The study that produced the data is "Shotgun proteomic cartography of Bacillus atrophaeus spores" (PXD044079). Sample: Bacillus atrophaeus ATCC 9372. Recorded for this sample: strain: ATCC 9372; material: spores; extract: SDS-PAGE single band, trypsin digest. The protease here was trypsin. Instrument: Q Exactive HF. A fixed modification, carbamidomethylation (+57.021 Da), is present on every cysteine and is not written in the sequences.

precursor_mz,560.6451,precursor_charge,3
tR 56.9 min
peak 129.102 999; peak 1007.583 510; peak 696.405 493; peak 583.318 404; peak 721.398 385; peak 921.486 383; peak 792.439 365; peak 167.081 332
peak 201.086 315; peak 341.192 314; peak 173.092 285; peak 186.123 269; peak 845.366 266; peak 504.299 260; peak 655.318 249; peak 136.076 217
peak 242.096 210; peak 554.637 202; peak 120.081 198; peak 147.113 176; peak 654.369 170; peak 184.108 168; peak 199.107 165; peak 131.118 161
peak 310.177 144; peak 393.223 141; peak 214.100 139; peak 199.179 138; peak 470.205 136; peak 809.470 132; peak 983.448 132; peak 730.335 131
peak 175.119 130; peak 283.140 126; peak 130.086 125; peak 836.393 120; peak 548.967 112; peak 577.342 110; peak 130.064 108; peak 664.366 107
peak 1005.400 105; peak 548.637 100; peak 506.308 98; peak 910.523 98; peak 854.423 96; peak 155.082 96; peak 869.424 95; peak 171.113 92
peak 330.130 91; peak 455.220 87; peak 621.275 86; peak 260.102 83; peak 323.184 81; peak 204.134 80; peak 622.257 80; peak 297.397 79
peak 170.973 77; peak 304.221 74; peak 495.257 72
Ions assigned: 129.102 -> y1-H2O, 1007.583 -> y9, 696.405 -> y6, 583.318 -> y5, 341.192 -> y3, 186.123 -> y2-H2O, 504.299 -> y9 2+, 655.318 -> b6-H2O, 242.096 -> b2-H2O, 554.637 -> prec-H2O 3+, 147.113 -> y1, 654.369 -> y12 2+, 470.205 -> b4-H2O, 130.086 -> y1-NH3, 910.523 -> y8, 854.423 -> b8-NH3, 260.102 -> b2, 323.184 -> y3-H2O, 204.134 -> y2
Top candidate: QMLDGKPTIIIEHGK (prob. 0.99)
Chemical formula: C74H126N20O22S | Calculated mass: 1678.9076 Da | Precursor error: +3.5 ppm | Intensity explained: 44% | Cleavages seen: 9 of 14 | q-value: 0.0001 | Source protein: YrbG (BATR1942_11570, A0ABM5LZH8) | Location: 88-102 | Species: Bacillus atrophaeus
Further peaks fit a co-eluting peptide: AEEAGSAIAFR (2+), giving 175.119 -> y1, 201.086 -> b2, 330.130 -> b3, 393.223 -> y3, 506.308 -> y4, 577.342 -> y5, 721.398 -> y7, 792.439 -> y8